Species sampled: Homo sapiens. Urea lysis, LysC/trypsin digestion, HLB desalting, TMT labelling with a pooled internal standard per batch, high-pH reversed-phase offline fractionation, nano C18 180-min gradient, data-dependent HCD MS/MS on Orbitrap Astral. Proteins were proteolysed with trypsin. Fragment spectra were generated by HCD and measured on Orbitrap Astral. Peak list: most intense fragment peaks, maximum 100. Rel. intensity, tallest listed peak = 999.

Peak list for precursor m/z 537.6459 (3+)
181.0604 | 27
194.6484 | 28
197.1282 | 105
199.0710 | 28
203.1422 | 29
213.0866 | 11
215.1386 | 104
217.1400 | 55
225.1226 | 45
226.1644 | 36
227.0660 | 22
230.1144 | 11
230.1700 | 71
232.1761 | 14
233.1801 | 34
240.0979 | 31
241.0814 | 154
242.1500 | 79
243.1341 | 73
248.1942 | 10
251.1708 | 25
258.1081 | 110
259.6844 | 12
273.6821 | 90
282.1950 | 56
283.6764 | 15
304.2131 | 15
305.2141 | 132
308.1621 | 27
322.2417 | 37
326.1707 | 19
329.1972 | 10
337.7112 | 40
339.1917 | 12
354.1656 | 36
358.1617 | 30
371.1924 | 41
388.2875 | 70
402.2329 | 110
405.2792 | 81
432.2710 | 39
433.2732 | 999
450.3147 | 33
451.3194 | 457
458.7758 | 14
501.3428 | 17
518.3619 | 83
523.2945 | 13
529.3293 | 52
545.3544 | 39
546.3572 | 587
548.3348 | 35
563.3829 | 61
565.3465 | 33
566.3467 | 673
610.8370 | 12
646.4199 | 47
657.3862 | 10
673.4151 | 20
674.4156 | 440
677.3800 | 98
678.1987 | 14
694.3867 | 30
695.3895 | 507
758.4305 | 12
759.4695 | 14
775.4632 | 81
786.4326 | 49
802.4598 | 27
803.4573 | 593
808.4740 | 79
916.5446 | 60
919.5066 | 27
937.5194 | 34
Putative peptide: (+304.21)-QLQELEDK(+304.21), confident, 99%
Molecular formula: C58[13C]14H121N13[15N]4O23
Monoisotopic mass: 1609.9172 Da
Error: -0.8 ppm
Cleavages seen: 7 of 7
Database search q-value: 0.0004
Order not fixed by the main ion series: none
Fragment matches: b1 at 433.2732, y2 at 566.3467, b4 at 803.4573, b2 at 546.3572, y3 at 695.3895, y1 at 451.3194, b3 at 674.4156, whole tag at 305.2141, int. QE at 258.1081, int. EL-CO at 215.1386, y3-H2O at 677.3800, a2 at 518.3619, a1 at 405.2792, a4 at 775.4632, int. LQ at 242.1500, y4 at 808.4740, int. EL at 243.1341, b5 at 916.5446, b2-NH3 at 529.3293, b4-NH3 at 786.4326, a3 at 646.4199, int. EL-H2O at 225.1226, int. LQE at 371.1924, y1++ at 226.1644, y2-H2O at 548.3348, y5 at 937.5194, int. QE-H2O at 240.0979, int. LED at 358.1617, y5-H2O at 919.5066, y2++ at 283.6764, y3-H2O++ at 339.1917, int. QE-CO at 230.1144, b3-NH3 at 657.3862